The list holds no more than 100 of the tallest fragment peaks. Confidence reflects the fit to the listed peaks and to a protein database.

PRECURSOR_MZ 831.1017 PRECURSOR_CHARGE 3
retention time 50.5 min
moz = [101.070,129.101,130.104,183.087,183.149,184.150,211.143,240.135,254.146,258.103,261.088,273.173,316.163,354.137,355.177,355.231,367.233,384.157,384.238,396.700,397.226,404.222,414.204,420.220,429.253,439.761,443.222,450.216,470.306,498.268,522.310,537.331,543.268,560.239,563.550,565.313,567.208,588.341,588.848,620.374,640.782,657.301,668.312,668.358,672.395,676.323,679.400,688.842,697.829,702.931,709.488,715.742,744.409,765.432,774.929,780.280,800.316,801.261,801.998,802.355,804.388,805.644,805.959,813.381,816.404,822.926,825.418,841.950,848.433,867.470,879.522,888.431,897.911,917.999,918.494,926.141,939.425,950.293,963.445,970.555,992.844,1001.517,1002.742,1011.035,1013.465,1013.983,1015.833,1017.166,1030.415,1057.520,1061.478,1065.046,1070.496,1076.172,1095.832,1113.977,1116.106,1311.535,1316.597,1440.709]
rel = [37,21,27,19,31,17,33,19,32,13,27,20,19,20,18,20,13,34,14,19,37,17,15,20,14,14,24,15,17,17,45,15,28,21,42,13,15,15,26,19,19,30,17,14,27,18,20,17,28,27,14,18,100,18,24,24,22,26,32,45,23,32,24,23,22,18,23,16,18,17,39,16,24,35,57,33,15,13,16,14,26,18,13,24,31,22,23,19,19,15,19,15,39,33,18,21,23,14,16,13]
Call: MEPLWTGFWPAPSLSLGVPLHR
Reliability: probable, 90%
Competing matches: nothing close
Elemental formula: C119H175N29O28S
Cleavages seen: 9 of 21
Neutral mass: 2490.283 Da
Order taken from the database: M1-E2, P3-L4, G7-F8, P10-A11, P12-L14, S15-V18, P19-R22
Marked peaks: y4+ (522.31), y8++ (439.76), y11++ +PSL (588.34), y13++ +PA (672.40), y14++ +W (765.43), y16++ +GF (867.47), y17++ +T (918.00), y18++ +W (1011.04), y20++ +PL (1116.11), y20+++ (744.41), b2+ +ME (261.09), b5+ +PLW (657.30), b11+ (1316.60), parent-NH3+++ (825.42), y17++ isotope (918.49)

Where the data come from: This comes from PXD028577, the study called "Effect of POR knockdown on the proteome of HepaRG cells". Source organism: Homo sapiens. Sample conditions: strain: HepaRG; material: differentiated HepaRG cells. Enzyme: trypsin. Acquired on 6550 iFunnel Q-TOF LC/MS.